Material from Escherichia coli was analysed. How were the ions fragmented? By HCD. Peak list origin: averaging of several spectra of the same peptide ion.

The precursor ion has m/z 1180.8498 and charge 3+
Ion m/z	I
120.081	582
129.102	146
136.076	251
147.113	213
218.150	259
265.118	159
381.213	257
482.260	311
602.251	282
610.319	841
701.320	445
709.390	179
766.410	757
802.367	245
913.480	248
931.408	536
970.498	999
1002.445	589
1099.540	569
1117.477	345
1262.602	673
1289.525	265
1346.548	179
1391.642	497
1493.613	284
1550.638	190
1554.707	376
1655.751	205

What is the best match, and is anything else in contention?
#1 NDRTDVTEAN(+0.98)GDGFGFSTTYEYEGFGVGATYAK (confidence 99%)

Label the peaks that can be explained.
147.113 is y1, 218.150 is y2, 381.213 is y3, 482.260 is y4, 610.319 is y6, 709.390 is y7, 766.410 is y8, 913.480 is y9, 970.498 is y10, 1099.540 is y11, 1262.602 is y12, 1391.642 is y13, 1554.707 is y14, 1655.751 is y15, 602.251 is b5, 701.320 is b6, 802.367 is b7, 931.408 is b8, 1002.445 is b9, 1117.477 is b10, 1289.525 is b12, 1346.548 is b13, 1493.613 is b14, 1550.638 is b15, 129.102 is y1-H2O, 265.118 is internal TY, 120.081 is Imm-F, 136.076 is Imm-Y